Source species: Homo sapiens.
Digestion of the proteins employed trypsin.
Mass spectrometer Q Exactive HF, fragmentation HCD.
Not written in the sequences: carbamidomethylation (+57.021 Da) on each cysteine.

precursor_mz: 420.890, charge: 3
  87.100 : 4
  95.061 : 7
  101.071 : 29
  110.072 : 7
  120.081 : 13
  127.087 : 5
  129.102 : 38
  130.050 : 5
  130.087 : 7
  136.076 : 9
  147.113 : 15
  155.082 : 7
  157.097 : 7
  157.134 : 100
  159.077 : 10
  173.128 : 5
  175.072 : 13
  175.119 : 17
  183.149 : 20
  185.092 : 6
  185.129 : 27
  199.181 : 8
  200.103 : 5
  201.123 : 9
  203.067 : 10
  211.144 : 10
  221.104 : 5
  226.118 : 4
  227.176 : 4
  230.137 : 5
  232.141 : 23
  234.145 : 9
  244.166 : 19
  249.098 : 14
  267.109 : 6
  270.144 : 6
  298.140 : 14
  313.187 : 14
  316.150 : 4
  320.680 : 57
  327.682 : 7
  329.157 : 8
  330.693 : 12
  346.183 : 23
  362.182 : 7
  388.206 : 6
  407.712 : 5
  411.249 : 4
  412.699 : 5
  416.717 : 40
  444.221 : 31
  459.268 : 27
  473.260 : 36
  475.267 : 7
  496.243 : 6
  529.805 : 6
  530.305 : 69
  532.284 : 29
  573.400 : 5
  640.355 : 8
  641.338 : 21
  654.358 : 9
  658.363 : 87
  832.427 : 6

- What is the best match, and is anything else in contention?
  DSLLGDKGQTAR - 0.99

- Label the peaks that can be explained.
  {"y8++": 416.717, "y9++": 473.260, "y5": 532.284, "immonium Q": 101.071, "y1": 175.119, "b3-H2O": 298.140, "a2": 175.072, "y6++": 330.693, "b2": 203.067, "y4": 475.267, "y7++": 388.206, "y8": 832.427, "y10++": 529.805, "y8-H2O++": 407.712, "b3": 316.150}

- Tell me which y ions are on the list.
  y1, y4, y5, y6, y7, y8, y9 and y10.

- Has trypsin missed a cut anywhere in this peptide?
  1 in total, after K7.

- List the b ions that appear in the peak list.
  b2 and b3.

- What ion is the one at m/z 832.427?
  m/z 832.427 is assigned as y8, that is, the last 8 residues (GDKGQTAR), charge 1+.